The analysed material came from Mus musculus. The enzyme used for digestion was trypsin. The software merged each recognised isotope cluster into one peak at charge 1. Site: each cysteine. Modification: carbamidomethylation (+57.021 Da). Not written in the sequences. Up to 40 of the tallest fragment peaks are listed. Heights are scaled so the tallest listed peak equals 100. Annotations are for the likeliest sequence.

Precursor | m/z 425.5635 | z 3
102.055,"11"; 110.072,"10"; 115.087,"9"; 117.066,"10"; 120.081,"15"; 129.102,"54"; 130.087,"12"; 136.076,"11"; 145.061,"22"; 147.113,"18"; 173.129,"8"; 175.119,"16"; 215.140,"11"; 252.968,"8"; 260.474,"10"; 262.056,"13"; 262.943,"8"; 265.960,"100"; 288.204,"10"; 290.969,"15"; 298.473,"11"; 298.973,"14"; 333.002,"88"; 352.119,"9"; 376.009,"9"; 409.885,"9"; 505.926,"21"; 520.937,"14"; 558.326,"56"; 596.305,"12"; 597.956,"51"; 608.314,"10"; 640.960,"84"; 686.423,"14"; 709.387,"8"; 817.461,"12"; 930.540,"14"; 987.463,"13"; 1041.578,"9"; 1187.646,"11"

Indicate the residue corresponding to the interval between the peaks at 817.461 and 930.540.
A gap of 113.079 fits leucine or isoleucine (L/I), residue mass 113.084.

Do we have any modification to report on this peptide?
No, none.

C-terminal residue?
Lysine (K)

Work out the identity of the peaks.
147.113 [y1 +K] | 558.326 [y6] | 686.423 [y7 +K] | 817.461 [y8 +M] | 930.540 [y9 +L] | 1187.646 [y12 +GAE] | 145.061 [b2 +SG] | 129.102 [y1-H2O] | 130.087 [y1-NH3] | 1041.578 [y10-H2O] | 117.066 [a2] | 102.055 [imm E]

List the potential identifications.
SGAELMKPGASVK
ID confidence: 99%

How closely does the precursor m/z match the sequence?
The theoretical value, m/z 425.5640, yields a relative error of -1.1 ppm.

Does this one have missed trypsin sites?
None were missed.